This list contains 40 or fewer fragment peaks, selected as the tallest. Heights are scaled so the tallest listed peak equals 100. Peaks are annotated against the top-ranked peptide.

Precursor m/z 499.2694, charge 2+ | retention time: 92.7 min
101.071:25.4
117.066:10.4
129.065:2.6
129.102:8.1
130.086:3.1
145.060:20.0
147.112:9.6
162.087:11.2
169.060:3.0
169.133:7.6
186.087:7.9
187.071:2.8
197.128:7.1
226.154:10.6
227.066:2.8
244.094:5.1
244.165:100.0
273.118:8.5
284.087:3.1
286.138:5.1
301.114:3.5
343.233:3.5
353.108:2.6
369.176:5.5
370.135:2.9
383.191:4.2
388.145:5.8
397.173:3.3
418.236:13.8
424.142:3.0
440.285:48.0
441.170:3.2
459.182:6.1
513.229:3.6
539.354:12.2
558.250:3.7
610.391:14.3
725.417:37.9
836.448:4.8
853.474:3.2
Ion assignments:
y1: 147.11
y2: 244.17
y3: 343.23
y4: 440.29
y5: 539.35
y6: 610.39
y7: 725.42
y8: 853.47
b2: 145.06
b3: 273.12
b4: 388.15
b5: 459.18
b6: 558.25
y1-H2O: 129.10
y1-NH3: 130.09
y2-H2O: 226.15
y8-NH3: 836.45
y8-H2O++: 418.24
b4-H2O: 370.14
b5-H2O: 441.17
a2: 117.07
int. VP-CO: 169.13
int. GQ: 186.09
int. DA: 187.07
int. VP: 197.13
int. QD: 244.09
int. DAV: 286.14
int. GQD: 301.11
int. DAVP: 383.19
imm(Q): 101.07
Interpretation: SGQDAVPVPK
Probability correct: 99%
Modifications: none
Elemental formula: C43H72N12O15
Precursor error: +0.2 ppm
Bonds covered: 8 of 9
Protein match: Potassium-transporting ATPase alpha chain 1 (ATP4A, P20648)
Order not fixed by the main ion series: S1-G2

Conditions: The origin of the sample is Homo sapiens. Conditions of this sample: fraction: 06. enzyme=trypsin. Fragment ions were generated by HCD.